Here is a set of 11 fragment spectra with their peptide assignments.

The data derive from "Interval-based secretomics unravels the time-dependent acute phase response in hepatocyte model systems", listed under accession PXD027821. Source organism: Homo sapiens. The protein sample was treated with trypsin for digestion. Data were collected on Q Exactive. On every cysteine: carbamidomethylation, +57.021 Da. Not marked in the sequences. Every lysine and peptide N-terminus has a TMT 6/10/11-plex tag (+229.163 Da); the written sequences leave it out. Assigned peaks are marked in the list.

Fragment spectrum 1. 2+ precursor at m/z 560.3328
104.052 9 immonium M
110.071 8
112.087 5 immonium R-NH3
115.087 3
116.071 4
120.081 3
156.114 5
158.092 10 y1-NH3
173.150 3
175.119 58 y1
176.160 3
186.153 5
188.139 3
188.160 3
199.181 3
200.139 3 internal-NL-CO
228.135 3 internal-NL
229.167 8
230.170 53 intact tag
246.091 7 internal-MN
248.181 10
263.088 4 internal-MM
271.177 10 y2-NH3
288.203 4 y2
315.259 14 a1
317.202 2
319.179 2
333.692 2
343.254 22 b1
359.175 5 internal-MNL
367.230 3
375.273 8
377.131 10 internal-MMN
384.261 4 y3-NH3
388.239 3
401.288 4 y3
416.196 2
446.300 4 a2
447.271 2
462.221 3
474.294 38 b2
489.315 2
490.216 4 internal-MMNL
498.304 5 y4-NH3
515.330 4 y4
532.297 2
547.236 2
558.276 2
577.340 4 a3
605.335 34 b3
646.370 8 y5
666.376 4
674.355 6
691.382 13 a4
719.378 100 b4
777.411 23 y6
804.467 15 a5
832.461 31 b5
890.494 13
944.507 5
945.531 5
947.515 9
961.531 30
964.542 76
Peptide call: LMMNLLR - firm, 99%

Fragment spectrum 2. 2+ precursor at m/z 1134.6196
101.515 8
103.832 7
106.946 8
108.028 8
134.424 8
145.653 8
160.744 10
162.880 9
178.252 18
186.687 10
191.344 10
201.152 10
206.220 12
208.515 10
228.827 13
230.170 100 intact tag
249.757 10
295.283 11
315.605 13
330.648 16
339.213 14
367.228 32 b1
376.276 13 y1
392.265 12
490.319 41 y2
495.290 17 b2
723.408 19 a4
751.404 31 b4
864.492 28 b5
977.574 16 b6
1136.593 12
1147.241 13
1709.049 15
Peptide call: HQQQLLASPGSSTVDNK - good, 90%

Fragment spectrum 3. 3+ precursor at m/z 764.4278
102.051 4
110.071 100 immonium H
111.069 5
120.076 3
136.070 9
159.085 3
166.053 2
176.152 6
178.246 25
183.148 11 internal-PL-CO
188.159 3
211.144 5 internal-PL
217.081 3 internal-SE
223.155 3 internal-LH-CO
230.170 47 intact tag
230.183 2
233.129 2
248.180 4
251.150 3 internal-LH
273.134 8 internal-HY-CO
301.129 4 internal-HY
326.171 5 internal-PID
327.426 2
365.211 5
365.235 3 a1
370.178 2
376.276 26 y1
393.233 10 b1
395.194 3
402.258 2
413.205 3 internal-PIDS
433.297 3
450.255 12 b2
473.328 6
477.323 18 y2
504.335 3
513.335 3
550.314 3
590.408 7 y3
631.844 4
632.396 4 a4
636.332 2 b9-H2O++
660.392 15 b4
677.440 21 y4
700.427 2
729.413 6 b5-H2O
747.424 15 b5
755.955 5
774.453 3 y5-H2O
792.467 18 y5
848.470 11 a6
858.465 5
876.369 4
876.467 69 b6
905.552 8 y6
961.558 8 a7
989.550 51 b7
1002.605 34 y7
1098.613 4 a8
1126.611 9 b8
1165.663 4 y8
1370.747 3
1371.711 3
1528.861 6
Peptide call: YGPLSELHYPIDSLTK - firm, 99%

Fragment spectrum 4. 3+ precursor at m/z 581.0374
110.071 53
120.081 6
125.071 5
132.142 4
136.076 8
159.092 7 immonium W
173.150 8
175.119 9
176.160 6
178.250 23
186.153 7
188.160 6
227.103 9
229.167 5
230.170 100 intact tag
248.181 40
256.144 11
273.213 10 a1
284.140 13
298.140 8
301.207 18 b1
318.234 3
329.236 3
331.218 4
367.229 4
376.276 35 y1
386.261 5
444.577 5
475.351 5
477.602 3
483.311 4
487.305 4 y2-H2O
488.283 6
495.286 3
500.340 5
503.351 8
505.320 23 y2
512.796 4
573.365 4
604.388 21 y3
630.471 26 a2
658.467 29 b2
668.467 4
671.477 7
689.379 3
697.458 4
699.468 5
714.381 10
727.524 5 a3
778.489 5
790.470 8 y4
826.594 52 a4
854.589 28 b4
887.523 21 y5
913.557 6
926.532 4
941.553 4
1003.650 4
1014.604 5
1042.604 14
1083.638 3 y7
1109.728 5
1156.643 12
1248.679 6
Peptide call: AKPVPWVEK - firm, 99%

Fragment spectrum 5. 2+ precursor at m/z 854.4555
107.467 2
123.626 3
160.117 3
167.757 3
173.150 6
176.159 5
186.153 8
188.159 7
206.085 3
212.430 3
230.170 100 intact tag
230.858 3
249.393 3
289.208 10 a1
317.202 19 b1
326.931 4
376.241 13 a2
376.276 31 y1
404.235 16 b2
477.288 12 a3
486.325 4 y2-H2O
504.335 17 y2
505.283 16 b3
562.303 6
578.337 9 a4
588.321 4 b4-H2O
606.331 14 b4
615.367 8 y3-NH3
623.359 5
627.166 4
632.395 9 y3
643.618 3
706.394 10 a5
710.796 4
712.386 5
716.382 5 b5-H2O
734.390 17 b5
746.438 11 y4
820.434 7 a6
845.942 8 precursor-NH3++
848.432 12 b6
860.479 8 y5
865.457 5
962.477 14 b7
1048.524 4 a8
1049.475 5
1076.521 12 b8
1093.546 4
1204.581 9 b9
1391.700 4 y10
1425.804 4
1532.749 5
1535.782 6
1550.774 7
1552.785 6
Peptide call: SSTTQNNNQQK - firm, 99%

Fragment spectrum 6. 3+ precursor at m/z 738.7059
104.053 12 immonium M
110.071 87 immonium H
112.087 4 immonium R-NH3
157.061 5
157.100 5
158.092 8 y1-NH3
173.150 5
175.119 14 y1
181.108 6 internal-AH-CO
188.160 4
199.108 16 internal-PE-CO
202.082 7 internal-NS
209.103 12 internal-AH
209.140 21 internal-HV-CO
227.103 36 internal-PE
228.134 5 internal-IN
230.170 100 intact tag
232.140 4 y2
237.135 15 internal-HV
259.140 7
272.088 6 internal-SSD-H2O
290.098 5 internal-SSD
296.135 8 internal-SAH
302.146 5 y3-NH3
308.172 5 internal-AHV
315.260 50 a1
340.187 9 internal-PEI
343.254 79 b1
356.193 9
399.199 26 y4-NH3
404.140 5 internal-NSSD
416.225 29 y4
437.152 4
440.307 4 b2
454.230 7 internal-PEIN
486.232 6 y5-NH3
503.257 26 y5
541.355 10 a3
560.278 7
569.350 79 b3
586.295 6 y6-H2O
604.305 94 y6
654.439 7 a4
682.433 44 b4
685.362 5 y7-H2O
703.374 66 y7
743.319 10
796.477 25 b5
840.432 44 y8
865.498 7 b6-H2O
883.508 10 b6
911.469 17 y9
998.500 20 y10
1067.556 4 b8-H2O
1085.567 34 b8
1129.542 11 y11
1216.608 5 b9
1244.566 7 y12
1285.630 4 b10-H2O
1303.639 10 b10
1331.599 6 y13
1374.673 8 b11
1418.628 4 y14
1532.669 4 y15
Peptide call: IPEINSSDMSAHVTSPSGR - firm, 99%

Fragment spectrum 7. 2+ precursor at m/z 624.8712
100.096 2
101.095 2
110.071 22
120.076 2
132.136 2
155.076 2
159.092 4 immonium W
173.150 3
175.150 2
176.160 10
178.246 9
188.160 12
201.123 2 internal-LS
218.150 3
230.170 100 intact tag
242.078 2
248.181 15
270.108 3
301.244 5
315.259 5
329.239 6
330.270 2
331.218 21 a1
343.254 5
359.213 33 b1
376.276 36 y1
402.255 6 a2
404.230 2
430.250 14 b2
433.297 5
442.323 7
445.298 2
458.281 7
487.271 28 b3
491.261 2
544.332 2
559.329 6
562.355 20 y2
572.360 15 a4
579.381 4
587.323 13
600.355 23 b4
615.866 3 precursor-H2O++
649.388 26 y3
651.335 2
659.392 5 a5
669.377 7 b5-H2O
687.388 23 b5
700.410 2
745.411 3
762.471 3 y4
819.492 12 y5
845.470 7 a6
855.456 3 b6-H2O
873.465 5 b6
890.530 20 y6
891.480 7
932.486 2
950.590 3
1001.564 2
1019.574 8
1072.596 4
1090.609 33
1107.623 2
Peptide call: EAGLSWK - firm, 99%

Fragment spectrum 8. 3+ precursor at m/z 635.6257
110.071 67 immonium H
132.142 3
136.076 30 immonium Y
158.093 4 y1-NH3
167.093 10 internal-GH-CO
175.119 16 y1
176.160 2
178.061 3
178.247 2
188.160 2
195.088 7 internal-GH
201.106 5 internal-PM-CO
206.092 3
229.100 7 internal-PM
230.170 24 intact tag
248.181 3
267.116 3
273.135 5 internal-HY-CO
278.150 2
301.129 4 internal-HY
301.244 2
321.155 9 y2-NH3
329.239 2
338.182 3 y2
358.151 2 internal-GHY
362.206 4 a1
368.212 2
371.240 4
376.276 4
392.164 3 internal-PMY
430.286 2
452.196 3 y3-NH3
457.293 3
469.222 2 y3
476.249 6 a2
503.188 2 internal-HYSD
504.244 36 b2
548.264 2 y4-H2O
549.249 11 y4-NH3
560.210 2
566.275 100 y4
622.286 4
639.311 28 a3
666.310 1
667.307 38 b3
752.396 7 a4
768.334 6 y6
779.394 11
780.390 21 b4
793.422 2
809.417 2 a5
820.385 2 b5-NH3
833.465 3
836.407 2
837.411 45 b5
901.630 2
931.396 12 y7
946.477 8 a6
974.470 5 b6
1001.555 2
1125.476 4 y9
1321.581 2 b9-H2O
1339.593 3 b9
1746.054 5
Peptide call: CNYLGHYSDPMYR - firm, 99%

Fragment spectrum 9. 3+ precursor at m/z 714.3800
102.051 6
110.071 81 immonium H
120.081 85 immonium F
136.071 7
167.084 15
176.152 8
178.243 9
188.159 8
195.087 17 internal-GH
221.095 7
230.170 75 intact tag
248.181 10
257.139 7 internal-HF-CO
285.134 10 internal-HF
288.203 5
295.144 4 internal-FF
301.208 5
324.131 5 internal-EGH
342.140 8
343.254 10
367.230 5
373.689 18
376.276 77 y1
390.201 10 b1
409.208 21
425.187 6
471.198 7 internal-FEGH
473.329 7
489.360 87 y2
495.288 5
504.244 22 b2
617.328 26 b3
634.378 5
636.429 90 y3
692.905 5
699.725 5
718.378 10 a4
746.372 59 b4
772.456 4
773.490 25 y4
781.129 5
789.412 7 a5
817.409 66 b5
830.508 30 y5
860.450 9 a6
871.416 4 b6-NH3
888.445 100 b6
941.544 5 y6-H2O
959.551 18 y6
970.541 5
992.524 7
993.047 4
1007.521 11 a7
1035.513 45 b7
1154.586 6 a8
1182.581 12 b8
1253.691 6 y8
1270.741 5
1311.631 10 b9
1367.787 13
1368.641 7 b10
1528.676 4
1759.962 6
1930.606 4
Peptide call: CNLEAAFFEGHFLK - firm, 99%

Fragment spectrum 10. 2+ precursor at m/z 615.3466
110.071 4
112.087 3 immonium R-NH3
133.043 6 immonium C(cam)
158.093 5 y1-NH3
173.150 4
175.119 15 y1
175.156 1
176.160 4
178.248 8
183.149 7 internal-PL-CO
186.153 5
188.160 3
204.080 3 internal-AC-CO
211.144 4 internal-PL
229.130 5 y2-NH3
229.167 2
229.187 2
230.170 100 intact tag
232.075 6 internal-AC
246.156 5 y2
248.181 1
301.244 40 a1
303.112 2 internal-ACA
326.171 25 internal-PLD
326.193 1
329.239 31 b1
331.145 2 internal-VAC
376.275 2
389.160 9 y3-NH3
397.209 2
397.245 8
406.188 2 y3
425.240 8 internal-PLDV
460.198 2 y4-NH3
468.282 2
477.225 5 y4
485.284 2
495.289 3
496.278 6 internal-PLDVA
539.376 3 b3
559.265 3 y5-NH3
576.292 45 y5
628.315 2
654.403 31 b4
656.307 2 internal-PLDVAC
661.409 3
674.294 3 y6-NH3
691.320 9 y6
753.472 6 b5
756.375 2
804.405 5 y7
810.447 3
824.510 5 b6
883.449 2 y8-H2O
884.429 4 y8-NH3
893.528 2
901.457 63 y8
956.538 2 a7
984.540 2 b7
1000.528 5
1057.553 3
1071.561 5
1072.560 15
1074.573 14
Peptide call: VPLDVACAR - firm, 99%

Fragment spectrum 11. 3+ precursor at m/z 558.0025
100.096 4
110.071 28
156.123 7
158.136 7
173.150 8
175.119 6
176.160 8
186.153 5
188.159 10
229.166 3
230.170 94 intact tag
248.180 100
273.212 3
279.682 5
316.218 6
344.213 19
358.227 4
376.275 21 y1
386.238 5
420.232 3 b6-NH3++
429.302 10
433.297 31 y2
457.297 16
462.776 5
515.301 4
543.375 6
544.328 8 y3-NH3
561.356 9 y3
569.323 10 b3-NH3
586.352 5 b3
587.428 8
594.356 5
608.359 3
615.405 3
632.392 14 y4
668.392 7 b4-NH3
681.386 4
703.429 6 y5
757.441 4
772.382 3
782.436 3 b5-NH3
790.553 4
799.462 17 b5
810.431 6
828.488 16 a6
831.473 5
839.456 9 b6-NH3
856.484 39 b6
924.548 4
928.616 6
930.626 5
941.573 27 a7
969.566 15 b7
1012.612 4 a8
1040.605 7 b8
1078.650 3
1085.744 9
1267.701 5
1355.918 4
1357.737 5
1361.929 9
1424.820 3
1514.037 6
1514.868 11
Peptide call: RAEVNGLAAQGK - firm, 99%